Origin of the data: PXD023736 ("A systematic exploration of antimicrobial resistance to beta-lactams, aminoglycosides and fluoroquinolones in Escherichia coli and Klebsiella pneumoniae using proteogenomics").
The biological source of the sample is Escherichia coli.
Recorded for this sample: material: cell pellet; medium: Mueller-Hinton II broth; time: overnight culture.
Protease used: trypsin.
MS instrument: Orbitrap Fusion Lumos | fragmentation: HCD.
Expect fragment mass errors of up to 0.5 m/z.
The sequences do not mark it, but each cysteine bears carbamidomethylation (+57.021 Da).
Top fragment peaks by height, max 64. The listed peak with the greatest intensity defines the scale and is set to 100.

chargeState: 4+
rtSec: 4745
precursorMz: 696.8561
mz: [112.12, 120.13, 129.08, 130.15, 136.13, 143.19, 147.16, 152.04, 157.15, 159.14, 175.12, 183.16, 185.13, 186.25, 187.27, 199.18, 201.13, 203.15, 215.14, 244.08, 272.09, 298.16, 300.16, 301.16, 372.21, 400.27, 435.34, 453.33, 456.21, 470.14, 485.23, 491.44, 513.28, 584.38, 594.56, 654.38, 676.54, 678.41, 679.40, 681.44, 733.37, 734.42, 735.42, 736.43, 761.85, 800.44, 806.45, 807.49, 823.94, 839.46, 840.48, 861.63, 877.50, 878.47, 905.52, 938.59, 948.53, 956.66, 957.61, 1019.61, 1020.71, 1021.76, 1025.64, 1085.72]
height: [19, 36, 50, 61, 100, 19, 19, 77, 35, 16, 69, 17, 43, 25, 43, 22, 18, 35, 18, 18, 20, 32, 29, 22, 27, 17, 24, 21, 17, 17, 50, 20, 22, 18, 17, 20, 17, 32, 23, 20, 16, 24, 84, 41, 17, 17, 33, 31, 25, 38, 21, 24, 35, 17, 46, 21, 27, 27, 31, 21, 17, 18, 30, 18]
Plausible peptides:
* TTIADIEKGLEDFYYSVGKYSASVK, probability 99%
Modified residues: none
Molecular formula: C127H194N28O42
Precursor error: +1.7 ppm
Intensity explained: 32%
Order not fixed by the main ion series: D5-I6, E7-F13, G18-K19, S21-V24
Annotated peaks: [(120.13, "imm. F"), (129.08, "y1-18"), (136.13, "imm. Y"), (147.16, "y1"), (175.12, "a2"), (185.13, "b2-18"), (203.15, "b2"), (491.44, "y5"), (654.38, "y6"), (676.54, "y12^2"), (800.44, "y21^3"), (823.94, "y22^3"), (839.46, "y8"), (840.48, "y8 13C"), (861.63, "y23^3"), (938.59, "y9"), (1025.64, "y10"), (1085.72, "y19^2")]